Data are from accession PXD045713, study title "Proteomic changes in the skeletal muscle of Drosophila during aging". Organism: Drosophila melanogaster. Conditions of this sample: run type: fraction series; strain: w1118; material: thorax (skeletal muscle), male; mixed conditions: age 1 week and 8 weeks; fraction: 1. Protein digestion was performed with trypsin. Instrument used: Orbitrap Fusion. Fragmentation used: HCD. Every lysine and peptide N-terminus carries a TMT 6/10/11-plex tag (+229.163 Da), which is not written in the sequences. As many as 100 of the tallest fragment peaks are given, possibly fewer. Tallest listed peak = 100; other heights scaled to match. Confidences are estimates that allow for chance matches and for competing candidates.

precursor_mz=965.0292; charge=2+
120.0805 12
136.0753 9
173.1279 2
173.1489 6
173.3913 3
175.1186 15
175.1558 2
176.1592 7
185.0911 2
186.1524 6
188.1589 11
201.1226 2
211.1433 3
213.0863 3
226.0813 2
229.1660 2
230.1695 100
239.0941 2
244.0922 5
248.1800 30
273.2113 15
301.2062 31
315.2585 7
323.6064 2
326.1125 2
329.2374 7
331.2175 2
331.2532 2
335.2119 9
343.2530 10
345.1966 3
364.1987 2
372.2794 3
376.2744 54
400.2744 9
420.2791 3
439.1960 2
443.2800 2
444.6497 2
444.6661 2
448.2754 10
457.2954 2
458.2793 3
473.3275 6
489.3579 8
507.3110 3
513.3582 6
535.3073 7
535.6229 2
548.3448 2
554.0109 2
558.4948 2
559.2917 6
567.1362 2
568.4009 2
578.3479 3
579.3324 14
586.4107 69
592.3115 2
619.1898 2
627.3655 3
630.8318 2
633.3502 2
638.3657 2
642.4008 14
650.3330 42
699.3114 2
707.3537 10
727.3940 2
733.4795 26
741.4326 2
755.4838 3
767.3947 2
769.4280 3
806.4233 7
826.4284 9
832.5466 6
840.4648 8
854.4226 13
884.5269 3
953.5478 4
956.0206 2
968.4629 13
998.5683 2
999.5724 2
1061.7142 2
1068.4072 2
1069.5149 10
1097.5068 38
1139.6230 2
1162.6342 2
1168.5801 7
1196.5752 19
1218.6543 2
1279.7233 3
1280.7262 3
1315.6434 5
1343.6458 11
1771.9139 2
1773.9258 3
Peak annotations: {"whole tag": 230.1695, "y3": 586.4107, "y1": 376.2744, "b4": 650.3330, "b8": 1097.5068, "b1": 301.2062, "y4": 733.4795, "b9": 1196.5752, "a1": 273.2113, "b6": 854.4226, "b7": 968.4629, "F immonium": 120.0805, "b10": 1343.6458, "a8": 1069.5149, "b5": 707.3537, "b2": 448.2754, "a6": 826.4284, "y2": 489.3579, "b3": 535.3073, "a9": 1168.5801, "y5": 832.5466, "internal-NE": 244.0922, "a10": 1315.6434, "a2": 420.2791, "y9 iso1": 1280.7262, "internal-PL": 211.1433, "y9": 1279.7233, "a3": 507.3110, "parent-H2O(2+)": 956.0206, "internal-NE-H2O": 226.0813, "y3-H2O": 568.4009}
Potential peptides: {"AFSDGFNEVFPLK": "very strong, 99%"}
Modifications: only the fixed ones
Monoisotopic mass: 1928.0449 Da
Precursor error: -0.6 ppm
Intensity explained: 65%
Bond coverage: 12 of 12
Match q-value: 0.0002
From protein: E3 ubiquitin-protein ligase Ufd4 (Ufd4, Q9VL06)
Taxon: Drosophila melanogaster
Order not fixed by the main ion series: none